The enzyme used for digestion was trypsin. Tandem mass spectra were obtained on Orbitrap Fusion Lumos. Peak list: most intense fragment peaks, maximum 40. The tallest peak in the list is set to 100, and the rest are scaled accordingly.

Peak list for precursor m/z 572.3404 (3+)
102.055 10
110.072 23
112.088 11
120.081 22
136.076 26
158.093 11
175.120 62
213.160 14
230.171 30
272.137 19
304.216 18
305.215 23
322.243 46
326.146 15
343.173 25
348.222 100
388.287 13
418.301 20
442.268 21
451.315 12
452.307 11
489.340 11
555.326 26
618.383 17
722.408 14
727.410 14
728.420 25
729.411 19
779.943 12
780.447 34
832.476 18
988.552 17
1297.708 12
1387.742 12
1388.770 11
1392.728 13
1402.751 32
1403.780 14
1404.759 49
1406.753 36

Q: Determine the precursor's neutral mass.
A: Using (m/z − 1.00728) × 3, the mass is 1713.999 Da.

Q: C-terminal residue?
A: R, arginine.

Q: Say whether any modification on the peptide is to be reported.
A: Yes, it is modified: a TMTpro tag on the N-terminus and a TMTpro tag on K8.

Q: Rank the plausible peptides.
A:
1. (tmtpro)-IAEVDFEK(tmtpro)R: very high, 99%

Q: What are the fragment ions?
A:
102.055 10 imm. E
110.072 23 none
112.088 11 imm. R-NH3
120.081 22 imm. F
136.076 26 none
158.093 11 y1-NH3
175.120 62 y1
213.160 14 none
230.171 30 none
272.137 19 none
304.216 18 y2++
305.215 23 cleaved tag
322.243 46 none
326.146 15 none
343.173 25 none
348.222 100 none
388.287 13 none
418.301 20 b1
442.268 21 y4++
451.315 12 none
452.307 11 none
489.340 11 b2
555.326 26 none
618.383 17 b3
722.408 14 none
727.410 14 none
728.420 25 none
729.411 19 none
779.943 12 none
780.447 34 none
832.476 18 b5
988.552 17 none
1297.708 12 y8
1387.742 12 none
1388.770 11 none
1392.728 13 none
1402.751 32 none
1403.780 14 none
1404.759 49 none
1406.753 36 none

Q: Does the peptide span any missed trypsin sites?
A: 1 left uncut: after K8.